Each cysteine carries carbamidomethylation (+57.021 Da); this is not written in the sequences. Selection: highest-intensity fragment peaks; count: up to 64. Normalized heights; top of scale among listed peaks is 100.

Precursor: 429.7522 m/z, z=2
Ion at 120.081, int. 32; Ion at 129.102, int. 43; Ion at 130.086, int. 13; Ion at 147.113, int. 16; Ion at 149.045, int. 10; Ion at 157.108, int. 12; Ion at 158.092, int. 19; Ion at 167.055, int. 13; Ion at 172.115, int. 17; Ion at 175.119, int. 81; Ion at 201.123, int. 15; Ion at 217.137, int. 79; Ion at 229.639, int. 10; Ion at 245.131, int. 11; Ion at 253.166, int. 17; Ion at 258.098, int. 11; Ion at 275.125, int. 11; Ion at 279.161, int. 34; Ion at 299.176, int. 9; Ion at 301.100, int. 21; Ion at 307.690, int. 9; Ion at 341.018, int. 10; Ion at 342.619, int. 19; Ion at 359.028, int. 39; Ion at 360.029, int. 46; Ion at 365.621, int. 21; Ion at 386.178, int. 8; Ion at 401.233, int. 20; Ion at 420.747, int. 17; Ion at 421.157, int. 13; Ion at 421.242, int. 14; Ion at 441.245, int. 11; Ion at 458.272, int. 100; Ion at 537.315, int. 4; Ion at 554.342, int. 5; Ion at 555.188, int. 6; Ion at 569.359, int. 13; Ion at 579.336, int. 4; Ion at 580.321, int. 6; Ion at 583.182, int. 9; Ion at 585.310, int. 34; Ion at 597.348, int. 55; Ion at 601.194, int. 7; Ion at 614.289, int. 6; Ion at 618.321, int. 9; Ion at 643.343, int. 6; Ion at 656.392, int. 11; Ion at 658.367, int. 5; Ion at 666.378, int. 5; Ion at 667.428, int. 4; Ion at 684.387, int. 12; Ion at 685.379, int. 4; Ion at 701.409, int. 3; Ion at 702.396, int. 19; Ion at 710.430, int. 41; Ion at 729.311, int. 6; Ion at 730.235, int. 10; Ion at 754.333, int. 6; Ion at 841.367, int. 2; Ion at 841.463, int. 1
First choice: MLRPVSR [uncertain, 60%]
Neutral mass: 857.490 Da
Interpreted peaks: 175.119 -> y1 | 458.272 -> y4 | 229.639 -> y4(2+) | 307.690 -> y5(2+) | 245.131 -> b2 | 401.233 -> b3 | 597.348 -> b5 | 299.176 -> b5(2+) | 684.387 -> b6 | 157.108 -> y1-H2O | 158.092 -> y1-NH3 | 441.245 -> y4-NH3 | 710.430 -> y6-NH3 | 579.336 -> b5-H2O | 580.321 -> b5-NH3 | 666.378 -> b6-H2O | 217.137 -> a2 | 569.359 -> a5 | 656.392 -> a6 | 420.747 -> precursor-H2O(2+) | 421.242 -> precursor-NH3(2+)

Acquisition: The study covers Homo sapiens and Mus musculus. Proteolysis: trypsin. Acquisition was done on Orbitrap Exploris 480.